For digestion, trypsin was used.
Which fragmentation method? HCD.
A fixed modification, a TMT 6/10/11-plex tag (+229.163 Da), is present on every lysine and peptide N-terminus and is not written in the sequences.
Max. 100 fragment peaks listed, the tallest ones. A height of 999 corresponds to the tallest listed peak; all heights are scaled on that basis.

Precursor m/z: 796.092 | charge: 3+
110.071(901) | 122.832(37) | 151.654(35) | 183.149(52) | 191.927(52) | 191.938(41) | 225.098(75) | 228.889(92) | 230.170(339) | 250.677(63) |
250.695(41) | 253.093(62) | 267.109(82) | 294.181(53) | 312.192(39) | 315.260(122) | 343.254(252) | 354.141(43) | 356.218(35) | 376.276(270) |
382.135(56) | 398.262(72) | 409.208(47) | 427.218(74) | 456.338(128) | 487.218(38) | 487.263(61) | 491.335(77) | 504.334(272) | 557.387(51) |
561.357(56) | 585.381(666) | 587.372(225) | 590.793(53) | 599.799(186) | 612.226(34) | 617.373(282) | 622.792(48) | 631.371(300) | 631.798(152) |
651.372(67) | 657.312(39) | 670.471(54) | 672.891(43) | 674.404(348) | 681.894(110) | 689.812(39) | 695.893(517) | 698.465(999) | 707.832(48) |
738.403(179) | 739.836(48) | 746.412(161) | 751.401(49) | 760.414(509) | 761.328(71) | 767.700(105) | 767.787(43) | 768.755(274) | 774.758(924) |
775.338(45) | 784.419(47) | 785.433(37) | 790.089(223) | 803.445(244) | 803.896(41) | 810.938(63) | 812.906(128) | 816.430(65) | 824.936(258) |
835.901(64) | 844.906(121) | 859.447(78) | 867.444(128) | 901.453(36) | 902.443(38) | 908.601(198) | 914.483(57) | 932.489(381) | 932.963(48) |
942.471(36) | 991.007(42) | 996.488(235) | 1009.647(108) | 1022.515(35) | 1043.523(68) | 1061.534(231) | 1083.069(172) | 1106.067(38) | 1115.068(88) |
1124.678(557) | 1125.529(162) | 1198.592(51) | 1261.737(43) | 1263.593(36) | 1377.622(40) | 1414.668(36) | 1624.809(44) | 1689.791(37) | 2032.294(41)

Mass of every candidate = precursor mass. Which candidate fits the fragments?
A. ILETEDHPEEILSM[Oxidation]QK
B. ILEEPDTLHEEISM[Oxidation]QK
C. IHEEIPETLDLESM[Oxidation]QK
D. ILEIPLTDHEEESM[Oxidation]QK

ILEIPLTDHEEESM[Oxidation]QK, labeled D. Matches among the b and y ions: 10 for A, 10 for B, 9 for C and 25 for D.

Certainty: near certain
Fragment annotation: 376.276 y1, 504.334 y2, 651.372 y3, 738.403 y4, 867.444 y5, 996.488 y6, 1125.529 y7, 631.798 y8(2+), 1377.622 y9, 739.836 y10(2+), 844.906 y12(2+), 901.453 y13(2+), 1022.515 y15(2+), 343.254 b1, 456.338 b2, 585.381 b3, 698.465 b4, 908.601 b6, 1009.647 b7, 1124.678 b8, 1261.737 b9, 631.371 b9(2+), 695.893 b10(2+), 760.414 b11(2+), 824.936 b12(2+), 587.372 y3-64, 674.404 y4-64, 803.445 y5-64, 932.489 y6-64, 1061.534 y7-64, 1198.592 y8-64, 599.799 y8-64(2+), 622.792 y8-18(2+), 1414.668 y10-64, 707.832 y10-64(2+), 1624.809 y12-64, 812.906 y12-64(2+), 835.901 y12-18(2+), 859.447 b13-18(2+), 932.963 b14-18(2+), 315.260 a1, 557.387 a3, 670.471 a4, 774.758 parent-64(3+), 790.089 parent-18(3+), 225.098 int(DH-28), 253.093 int(DH), 267.109 int(HE), 294.181 int(PLT-18), 312.192 int(PLT), 354.141 int(TDH), 356.218 int(LEI), 382.135 int(DHE), 427.218 int(PLTD), 110.071 Imm-H, 230.170 whole tag